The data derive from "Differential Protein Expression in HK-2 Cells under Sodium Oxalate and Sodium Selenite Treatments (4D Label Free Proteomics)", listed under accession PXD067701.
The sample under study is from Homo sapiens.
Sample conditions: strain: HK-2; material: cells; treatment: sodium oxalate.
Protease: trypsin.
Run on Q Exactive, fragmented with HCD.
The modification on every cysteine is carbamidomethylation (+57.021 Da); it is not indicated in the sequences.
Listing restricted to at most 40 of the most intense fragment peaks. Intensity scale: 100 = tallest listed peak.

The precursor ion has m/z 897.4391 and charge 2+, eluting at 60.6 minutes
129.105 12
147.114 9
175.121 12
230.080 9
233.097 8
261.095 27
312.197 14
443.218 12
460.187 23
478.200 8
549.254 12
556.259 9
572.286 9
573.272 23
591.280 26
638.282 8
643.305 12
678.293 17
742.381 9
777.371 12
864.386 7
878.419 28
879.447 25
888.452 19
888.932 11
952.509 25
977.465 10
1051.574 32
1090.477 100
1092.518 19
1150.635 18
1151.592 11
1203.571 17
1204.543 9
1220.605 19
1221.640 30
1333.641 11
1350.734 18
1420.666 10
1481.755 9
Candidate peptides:
1. MELSLENVTVEGNACK, probability 99%
Mods: only the fixed ones; Theoretical neutral mass: 1792.8335 Da; Matched intensity: 24%; Backbone bonds with an ion: 9 of 15; Protein: Telomere-associated protein RIF1 (RIF1, Q5UIP0)
Assignments:
147.11	y(1)
549.25	y(5)
678.29	y(6)
777.37	y(7)
878.42	y(8)
977.47	y(9)
1333.64	y(12)
1420.67	y(13)
261.10	b(2)
129.11	y(1)-H2O
233.10	a(2)
888.93	prec-NH3^2